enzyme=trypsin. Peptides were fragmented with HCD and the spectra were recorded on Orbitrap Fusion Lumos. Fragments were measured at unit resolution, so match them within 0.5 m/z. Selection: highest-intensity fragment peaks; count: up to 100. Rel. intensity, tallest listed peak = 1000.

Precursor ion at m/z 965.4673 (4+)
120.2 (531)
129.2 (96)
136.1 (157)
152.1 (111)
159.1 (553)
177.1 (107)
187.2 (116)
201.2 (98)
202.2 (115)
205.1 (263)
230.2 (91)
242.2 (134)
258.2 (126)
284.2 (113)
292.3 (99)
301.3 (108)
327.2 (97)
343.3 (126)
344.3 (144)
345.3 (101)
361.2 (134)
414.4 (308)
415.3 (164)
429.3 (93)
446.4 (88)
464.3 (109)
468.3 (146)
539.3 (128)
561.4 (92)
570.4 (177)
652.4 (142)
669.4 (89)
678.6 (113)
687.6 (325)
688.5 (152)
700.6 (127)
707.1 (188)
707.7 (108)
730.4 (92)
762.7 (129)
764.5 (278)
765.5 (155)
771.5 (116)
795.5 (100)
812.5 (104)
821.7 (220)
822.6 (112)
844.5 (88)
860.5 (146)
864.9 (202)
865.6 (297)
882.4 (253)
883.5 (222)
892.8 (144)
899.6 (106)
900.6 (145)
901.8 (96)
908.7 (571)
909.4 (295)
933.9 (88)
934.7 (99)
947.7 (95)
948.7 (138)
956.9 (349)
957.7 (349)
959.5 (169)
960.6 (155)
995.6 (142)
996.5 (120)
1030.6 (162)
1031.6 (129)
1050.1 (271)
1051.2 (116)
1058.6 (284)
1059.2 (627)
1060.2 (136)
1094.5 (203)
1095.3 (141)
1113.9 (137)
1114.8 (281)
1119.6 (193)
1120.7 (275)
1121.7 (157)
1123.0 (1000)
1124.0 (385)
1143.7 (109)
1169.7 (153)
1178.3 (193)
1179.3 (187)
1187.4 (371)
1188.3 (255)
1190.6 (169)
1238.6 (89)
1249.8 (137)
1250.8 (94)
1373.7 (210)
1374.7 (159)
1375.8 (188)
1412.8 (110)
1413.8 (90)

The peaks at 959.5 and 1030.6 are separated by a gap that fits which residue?
With a residue mass of 71.0, alanine (A) matches the gap of 71.1.

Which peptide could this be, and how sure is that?
FGSSISGSHVAIDDIEGAWNSSTQYEGGNKGHRPAVK
P(correct): 99%
Alternatives: none

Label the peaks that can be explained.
[(414.4, "y4"), (570.4, "y5 +R"), (764.5, "y7 +GH"), (1120.7, "y11"), (1249.8, "y12 +E"), (1412.8, "y13 +Y"), (707.1, "y13++"), (908.7, "y17++"), (1058.6, "y19++ +WN"), (1123.0, "y21++ +GA"), (1187.4, "y22++ +E"), (205.1, "b2 +FG"), (292.3, "b3 +S"), (860.5, "b9"), (959.5, "b10 +V"), (1030.6, "b11 +A"), (1143.7, "b12 +I"), (1373.7, "b14 +DD"), (687.6, "b14++"), (129.2, "y1-H2O"), (187.2, "b2-H2O"), (361.2, "b4-H2O"), (561.4, "b6-H2O"), (464.3, "a5"), (120.2, "immonium F"), (136.1, "immonium Y"), (159.1, "immonium W"), (765.5, "y7 isotope"), (1031.6, "b11 isotope"), (1121.7, "y11 isotope"), (1250.8, "y12 isotope"), (1374.7, "b14 isotope"), (1413.8, "y13 isotope")]

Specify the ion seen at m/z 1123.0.
The peak at m/z 1123.0 belongs to y21++, i.e. the last 21 residues (GAWNSSTQYEGGNKGHRPAVK), charge 2+.

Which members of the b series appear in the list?
b2, b3, b9, b10, b11, b12 and b14.

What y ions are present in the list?
y4, y5, y7, y11, y12, y13, y17, y19, y21 and y22.

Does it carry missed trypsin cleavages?
1 missed: after K30.